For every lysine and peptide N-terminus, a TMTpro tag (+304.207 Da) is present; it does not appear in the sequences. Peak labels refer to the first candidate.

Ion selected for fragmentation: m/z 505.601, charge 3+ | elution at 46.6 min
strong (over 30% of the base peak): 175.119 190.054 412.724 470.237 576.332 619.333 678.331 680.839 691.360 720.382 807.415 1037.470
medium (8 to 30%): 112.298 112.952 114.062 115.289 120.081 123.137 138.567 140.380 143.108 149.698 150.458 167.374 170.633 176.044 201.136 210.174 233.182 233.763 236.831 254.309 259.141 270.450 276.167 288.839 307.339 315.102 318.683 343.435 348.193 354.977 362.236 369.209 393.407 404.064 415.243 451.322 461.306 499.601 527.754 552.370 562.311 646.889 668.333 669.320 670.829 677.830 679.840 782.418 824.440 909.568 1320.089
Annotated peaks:
- 175.119: y1
- 276.167: y2
- 318.683: y5^2+
- 369.209: y6^2+
- 824.440: y7
- 412.724: y7^2+
- 470.237: y8^2+
- 527.754: y9^2+
- 362.236: b1
- 461.306: b2
- 576.332: b3
- 691.360: b4
- 259.141: y2-17
- 415.243: y3-17
- 562.311: y4-17
- 619.333: y5-17
- 720.382: y6-17
- 807.415: y7-17
- 1037.470: y9-17
- 499.601: precursor-18^3+
- 120.081: imm. F
Potential peptides:
1. GVDDSTGFRTR: almost certain
Modifications: only the fixed ones | Elemental formula: C57[13C]7H104N18[15N]2O22 | Calculated mass: 1513.7810 Da | Matched intensity: 53% | Backbone bonds with an ion: 8 of 10 | Precursor neutral mass: 1513.781 Da | Order not fixed by the main ion series: G7-R9

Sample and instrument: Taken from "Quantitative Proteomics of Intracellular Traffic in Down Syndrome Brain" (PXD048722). The origin of the sample is Mus musculus. Recorded for this sample: strain: Ts65Dn x B6C3F1 offspring; material: cerebral cortex synaptic fraction; extract: Triton-insoluble synaptic fraction. The peptides come from proteins digested with trypsin. Source instrument: Orbitrap Fusion.